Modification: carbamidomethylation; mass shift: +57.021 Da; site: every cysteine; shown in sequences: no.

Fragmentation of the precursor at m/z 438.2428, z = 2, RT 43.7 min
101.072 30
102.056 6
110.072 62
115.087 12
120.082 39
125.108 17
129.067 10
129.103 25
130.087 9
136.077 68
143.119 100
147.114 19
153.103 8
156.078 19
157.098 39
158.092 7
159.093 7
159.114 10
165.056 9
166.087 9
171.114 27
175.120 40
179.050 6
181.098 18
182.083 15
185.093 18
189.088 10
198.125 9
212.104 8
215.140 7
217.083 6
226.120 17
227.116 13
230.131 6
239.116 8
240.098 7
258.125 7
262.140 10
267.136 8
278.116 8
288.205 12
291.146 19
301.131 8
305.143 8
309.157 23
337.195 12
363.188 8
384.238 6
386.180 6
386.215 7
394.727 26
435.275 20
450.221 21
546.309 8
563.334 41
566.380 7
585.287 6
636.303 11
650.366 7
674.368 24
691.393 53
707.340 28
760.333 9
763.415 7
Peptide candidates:
1. SPQQFLR: confident
PTMs: none
Formula: C39H62N12O11
Calculated monoisotopic mass: 874.4661 Da
Precursor error: +5.6 ppm
Share of listed intensity explained: 32%
Cleavages seen: 6 of 6
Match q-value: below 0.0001
Protein's organism: Candida albicans
Measured neutral mass: 874.471 Da
Ion assignments: {"y1 +R": 175.120, "y2 +L": 288.205, "y3 +F": 435.275, "y4 +Q": 563.334, "y5 +Q": 691.393, "y6++ +P": 394.727, "b2 +SP": 185.093, "y1-NH3": 158.092, "y4-NH3": 546.309, "y5-NH3": 674.368, "y6-NH3++": 386.215, "a2": 157.098, "immonium Q": 101.072, "immonium F": 120.082}

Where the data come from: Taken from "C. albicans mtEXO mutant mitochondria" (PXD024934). The biological source of the sample is Candida albicans. Sample conditions: material: isolated mitochondria; extract: FASP trypsin digest. Digestion protease: trypsin. Measured on LTQ Orbitrap Elite (HCD).